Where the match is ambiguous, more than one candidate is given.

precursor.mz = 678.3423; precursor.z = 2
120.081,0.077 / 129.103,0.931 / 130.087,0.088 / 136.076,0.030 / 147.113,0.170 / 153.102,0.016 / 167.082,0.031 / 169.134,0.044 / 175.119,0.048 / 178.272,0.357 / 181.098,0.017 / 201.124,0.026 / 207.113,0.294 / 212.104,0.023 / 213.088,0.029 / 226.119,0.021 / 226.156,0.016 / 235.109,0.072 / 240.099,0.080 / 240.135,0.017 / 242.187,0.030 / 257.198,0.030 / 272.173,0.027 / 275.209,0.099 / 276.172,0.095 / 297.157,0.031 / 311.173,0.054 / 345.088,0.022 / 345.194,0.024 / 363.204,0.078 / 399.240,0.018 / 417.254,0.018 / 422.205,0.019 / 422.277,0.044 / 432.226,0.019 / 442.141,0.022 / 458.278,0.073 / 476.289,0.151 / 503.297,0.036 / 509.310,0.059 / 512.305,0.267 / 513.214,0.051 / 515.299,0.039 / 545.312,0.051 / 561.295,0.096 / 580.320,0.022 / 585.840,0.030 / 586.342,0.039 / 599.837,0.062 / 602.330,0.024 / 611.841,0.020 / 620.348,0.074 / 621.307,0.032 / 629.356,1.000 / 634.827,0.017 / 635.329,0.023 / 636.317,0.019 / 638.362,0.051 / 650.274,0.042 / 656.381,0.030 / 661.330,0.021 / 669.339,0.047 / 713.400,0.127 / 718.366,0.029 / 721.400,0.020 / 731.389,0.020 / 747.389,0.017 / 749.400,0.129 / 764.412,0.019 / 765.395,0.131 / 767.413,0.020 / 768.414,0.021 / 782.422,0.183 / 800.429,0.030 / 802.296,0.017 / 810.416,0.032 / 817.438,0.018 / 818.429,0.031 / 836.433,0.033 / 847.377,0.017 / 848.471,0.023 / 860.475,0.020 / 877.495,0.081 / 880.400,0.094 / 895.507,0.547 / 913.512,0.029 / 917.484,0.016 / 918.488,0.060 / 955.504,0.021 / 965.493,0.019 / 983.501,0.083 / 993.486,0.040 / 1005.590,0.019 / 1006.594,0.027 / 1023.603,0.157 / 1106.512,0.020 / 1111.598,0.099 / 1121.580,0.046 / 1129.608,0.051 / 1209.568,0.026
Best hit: SFKLS(ph)GFSFKK (very strong)
Chemical formula: C62H95N14O18P; Theoretical neutral mass: 1354.6686 Da; Precursor mass error: +1.0 ppm; Observed mass: 1354.670 Da; Order not shown by the fragments: none
Fragment matches: [(120.08, "immonium F"), (129.10, "y1-H2O"), (130.09, "y1-NH3"), (147.11, "y1"), (207.11, "a2"), (235.11, "b2"), (242.19, "KL internal"), (257.20, "y2-H2O"), (275.21, "y2"), (276.17, "FK internal"), (345.19, "b3-H2O"), (363.20, "b3"), (422.28, "y3"), (458.28, "b4-H2O"), (476.29, "b4"), (509.31, "y4"), (512.31, "y9-H3PO4++"), (545.31, "b5-H3PO4"), (561.30, "y9++"), (585.84, "y10-H3PO4++"), (586.34, "y10-H3PO4++ iso1"), (602.33, "b6-H3PO4"), (629.36, "precursor-H3PO4++"), (634.83, "y10++"), (635.33, "y10++ iso1"), (638.36, "y5-H2O"), (656.38, "y5"), (669.34, "precursor-H2O++"), (713.40, "y6"), (749.40, "b7-H3PO4"), (782.42, "y7-H3PO4"), (836.43, "b8-H3PO4"), (847.38, "b7"), (880.40, "y7"), (895.51, "y8-H3PO4"), (983.50, "b9-H3PO4"), (993.49, "y8"), (1023.60, "y9-H3PO4"), (1111.60, "b10-H3PO4"), (1121.58, "y9"), (1209.57, "b10")]

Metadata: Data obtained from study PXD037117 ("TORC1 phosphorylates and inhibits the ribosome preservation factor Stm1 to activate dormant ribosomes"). The study covers Saccharomyces cerevisiae and Homo sapiens. Cells lysed in guanidine HCl, reduced, alkylated with chloroacetamide, trypsin digested, C18 desalted, Fe(III)-IMAC phosphopeptide enrichment; EASY-nLC 1200 C18 nanoLC, Orbitrap Fusion Lumos DDA with HCD and Orbitrap MS2. The data come from Orbitrap Fusion Lumos.